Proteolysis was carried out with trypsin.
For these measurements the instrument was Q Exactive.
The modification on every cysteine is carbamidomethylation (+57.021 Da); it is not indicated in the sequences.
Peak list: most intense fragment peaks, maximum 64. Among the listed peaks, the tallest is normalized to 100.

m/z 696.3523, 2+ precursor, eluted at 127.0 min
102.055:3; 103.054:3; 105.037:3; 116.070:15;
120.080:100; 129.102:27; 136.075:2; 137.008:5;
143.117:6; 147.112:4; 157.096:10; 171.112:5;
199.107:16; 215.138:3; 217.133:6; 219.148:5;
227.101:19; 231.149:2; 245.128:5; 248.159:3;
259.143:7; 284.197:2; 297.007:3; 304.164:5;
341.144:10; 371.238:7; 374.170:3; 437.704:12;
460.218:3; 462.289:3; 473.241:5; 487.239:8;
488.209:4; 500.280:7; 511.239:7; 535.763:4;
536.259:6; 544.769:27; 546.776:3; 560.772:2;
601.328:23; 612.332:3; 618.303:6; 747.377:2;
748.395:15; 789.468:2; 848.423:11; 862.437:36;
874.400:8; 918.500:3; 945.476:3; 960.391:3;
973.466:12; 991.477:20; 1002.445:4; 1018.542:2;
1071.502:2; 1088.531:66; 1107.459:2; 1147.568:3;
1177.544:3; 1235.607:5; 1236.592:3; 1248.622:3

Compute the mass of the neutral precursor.
Neutral mass = 2 × (m/z − 1.00728) = 1390.690 Da.

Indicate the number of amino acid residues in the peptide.
12 residues.

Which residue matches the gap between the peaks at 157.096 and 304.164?
The two peaks differ by 147.068; this matches phenylalanine (F), residue mass 147.068.

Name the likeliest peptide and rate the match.
GVFPENFTERVP, very strong

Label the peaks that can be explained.
116.07 y1 +P
215.14 y2 +V
371.24 y3 +R
500.28 y4 +E
601.33 y5 +T
748.40 y6 +F
862.44 y7 +N
991.48 y8 +E
1088.53 y9 +P
544.77 y9^2
1235.61 y10 +F
618.30 y10^2
157.10 b2 +GV
304.16 b3 +F
973.47 y8-18
487.24 y8-18^2
1071.50 y9-17
535.76 y9-18^2
536.26 y9-17^2
874.40 b8-18
129.10 a2
199.11 int(PE-28)
217.13 int(FP-28)
227.10 int(PE)
245.13 int(FP)
341.14 int(PEN)
374.17 int(FPE)
488.21 int(FPEN)
102.06 E immonium
120.08 F immonium

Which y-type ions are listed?
y1, y2, y3, y4, y5, y6, y7, y8, y9 and y10.

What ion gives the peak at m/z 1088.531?
The signal at m/z 1088.531 is annotated y9: the last 9 residues (PENFTERVP), charge 1+.

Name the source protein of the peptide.
Myc box-dependent-interacting protein 1 (EGK_05768, G7NB43, Macaca mulatta), residues 582 to 593 (not unique: other genes encoding it, 1).

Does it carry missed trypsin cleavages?
1, after R10.